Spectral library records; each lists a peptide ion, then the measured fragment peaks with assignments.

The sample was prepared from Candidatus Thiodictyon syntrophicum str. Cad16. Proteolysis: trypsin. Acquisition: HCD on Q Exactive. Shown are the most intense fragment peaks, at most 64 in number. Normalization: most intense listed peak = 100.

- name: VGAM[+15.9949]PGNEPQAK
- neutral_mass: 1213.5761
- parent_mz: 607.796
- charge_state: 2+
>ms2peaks
mz=129.103 | i=2 | ann=a_2
mz=130.087 | i=1 | ann=y_1-NH3
mz=138.055 | i=9
mz=147.113 | i=3 | ann=y_1
mz=150.218 | i=1
mz=155.082 | i=2 | ann=int. PG
mz=157.098 | i=16 | ann=b_2
mz=183.113 | i=5
mz=200.139 | i=1 | ann=a_3
mz=202.054 | i=3
mz=212.104 | i=3
mz=218.150 | i=6 | ann=y_2
mz=219.081 | i=6 | ann=int. AM[+15.9949]
mz=223.776 | i=1
mz=225.043 | i=2
mz=226.119 | i=7 | ann=int. PQ
mz=228.135 | i=35 | ann=b_3
mz=239.096 | i=2
mz=245.096 | i=1 | ann=int. M[+15.9949]P
mz=247.111 | i=1
mz=268.067 | i=1
mz=269.124 | i=2 | ann=int. PGN
mz=275.655 | i=1
mz=276.102 | i=10 | ann=int. GAM[+15.9949]
mz=283.177 | i=9
mz=297.157 | i=1 | ann=int. PQA
mz=301.117 | i=1 | ann=int. GNE
mz=304.097 | i=6
mz=304.133 | i=2
mz=311.172 | i=7 | ann=b_4-CH4SO
mz=346.209 | i=1 | ann=y_3
mz=375.170 | i=21 | ann=b_4
mz=398.168 | i=5 | ann=int. PGNE
mz=408.224 | i=2 | ann=b_5-CH4SO
mz=420.716 | i=10 | ann=y_8(2+)
mz=425.253 | i=1 | ann=y_4-H2O
mz=443.262 | i=39 | ann=y_4
mz=462.234 | i=2 | ann=y_9-CH4SO(2+)
mz=481.207 | i=2
mz=494.233 | i=2 | ann=y_9(2+)
mz=495.219 | i=1 | ann=int. PGNEP
mz=496.333 | i=1
mz=515.752 | i=1
mz=534.781 | i=1
mz=559.299 | i=2
mz=575.694 | i=1
mz=575.798 | i=16 | ann=p-CH4SO(2+)
mz=623.278 | i=1 | ann=int. PGNEPQ
mz=686.350 | i=2 | ann=y_6
mz=694.320 | i=2
mz=708.332 | i=2 | ann=b_8-CH4SO
mz=712.329 | i=3
mz=732.003 | i=2
mz=743.372 | i=9 | ann=y_7
mz=772.338 | i=1 | ann=b_8
mz=822.413 | i=3 | ann=y_8-H2O
mz=823.402 | i=2 | ann=y_8-NH3
mz=840.423 | i=100 | ann=y_8
mz=932.145 | i=1
mz=993.627 | i=2
mz=1004.490 | i=2
mz=1018.992 | i=2
$$$$
Est. probability: 0.99

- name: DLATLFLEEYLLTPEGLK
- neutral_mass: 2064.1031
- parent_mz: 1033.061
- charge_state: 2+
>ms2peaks
mz=120.081 | i=3 | ann=immonium F
mz=147.113 | i=6 | ann=y_1
mz=173.092 | i=3 | ann=int. AT
mz=187.144 | i=3 | ann=int. TL-CO
mz=199.108 | i=2 | ann=int. TP
mz=201.123 | i=21 | ann=a_2
mz=215.139 | i=6 | ann=int. TL
mz=227.103 | i=3 | ann=int. PE
mz=229.118 | i=29 | ann=b_2
mz=233.165 | i=3 | ann=int. LF-CO
mz=243.133 | i=3 | ann=int. LE
mz=260.197 | i=2 | ann=y_2
mz=261.160 | i=6 | ann=int. LF
mz=268.165 | i=10 | ann=int. LAT-H2O
mz=284.124 | i=8 | ann=int. PEG
mz=286.176 | i=3 | ann=int. LAT
mz=300.155 | i=13 | ann=b_3
mz=314.170 | i=2
mz=317.218 | i=23 | ann=y_3
mz=369.212 | i=8
mz=376.187 | i=5
mz=381.249 | i=3
mz=383.192 | i=40 | ann=b_4-H2O
mz=397.208 | i=9 | ann=int. PEGL
mz=401.203 | i=15 | ann=b_4
mz=425.238 | i=5
mz=442.295 | i=2
mz=446.259 | i=5 | ann=y_4
mz=468.281 | i=2
mz=469.265 | i=2
mz=470.261 | i=2
mz=485.242 | i=2
mz=486.292 | i=2 | ann=a_5
mz=496.277 | i=24 | ann=b_5-H2O
mz=498.255 | i=5
mz=498.319 | i=2
mz=514.288 | i=10 | ann=b_5
mz=525.304 | i=7 | ann=y_5-H2O
mz=530.260 | i=3
mz=543.313 | i=100 | ann=y_5
mz=572.307 | i=2
mz=598.325 | i=2
mz=600.334 | i=5
mz=626.349 | i=6 | ann=y_6-H2O
mz=643.345 | i=14 | ann=b_6-H2O
mz=644.361 | i=62 | ann=y_6
mz=661.354 | i=10 | ann=b_6
mz=678.165 | i=2
mz=756.431 | i=3 | ann=b_7-H2O
mz=757.445 | i=29 | ann=y_7
mz=774.440 | i=3 | ann=b_7
mz=870.532 | i=14 | ann=y_8
mz=885.463 | i=3 | ann=b_8-H2O
mz=903.484 | i=3 | ann=b_8
mz=996.380 | i=3
mz=1014.515 | i=2 | ann=b_9-H2O
mz=1144.626 | i=3 | ann=y_10-H2O
mz=1162.636 | i=14 | ann=y_10
mz=1177.579 | i=3 | ann=b_10-H2O
mz=1291.676 | i=26 | ann=y_11
mz=1404.762 | i=21 | ann=y_12
mz=1551.832 | i=21 | ann=y_13
mz=1638.364 | i=2
mz=1664.915 | i=6 | ann=y_14
$$$$
Est. probability: 0.99

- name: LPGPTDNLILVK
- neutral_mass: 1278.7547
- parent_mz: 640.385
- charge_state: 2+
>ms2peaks
mz=120.081 | i=18
mz=126.544 | i=6
mz=127.330 | i=6
mz=129.102 | i=11 | ann=y_1-H2O
mz=130.086 | i=8 | ann=y_1-NH3
mz=136.076 | i=7
mz=143.118 | i=8
mz=147.113 | i=39 | ann=y_1
mz=152.631 | i=6
mz=155.081 | i=8 | ann=int. PG
mz=156.547 | i=7
mz=171.112 | i=11
mz=173.128 | i=11
mz=175.118 | i=9
mz=183.149 | i=9 | ann=a_2
mz=186.986 | i=7
mz=188.070 | i=38
mz=188.174 | i=7
mz=189.087 | i=15
mz=205.097 | i=53
mz=211.144 | i=15 | ann=b_2
mz=219.149 | i=40
mz=228.135 | i=8 | ann=int. NL
mz=246.181 | i=42 | ann=y_2
mz=247.144 | i=51
mz=292.129 | i=43
mz=348.191 | i=21
mz=353.225 | i=9
mz=417.214 | i=36
mz=506.806 | i=37 | ann=y_9(2+)
mz=535.316 | i=14 | ann=y_10(2+)
mz=579.742 | i=10
mz=581.082 | i=9
mz=583.843 | i=100 | ann=y_11(2+)
mz=672.913 | i=11
mz=675.388 | i=11
mz=779.497 | i=13
mz=808.419 | i=44 | ann=b_8
mz=812.119 | i=11
mz=853.022 | i=13
mz=856.483 | i=12
mz=1034.587 | i=16 | ann=b_10
mz=1064.329 | i=14
mz=1069.623 | i=56 | ann=y_10
$$$$
Est. probability: 0.99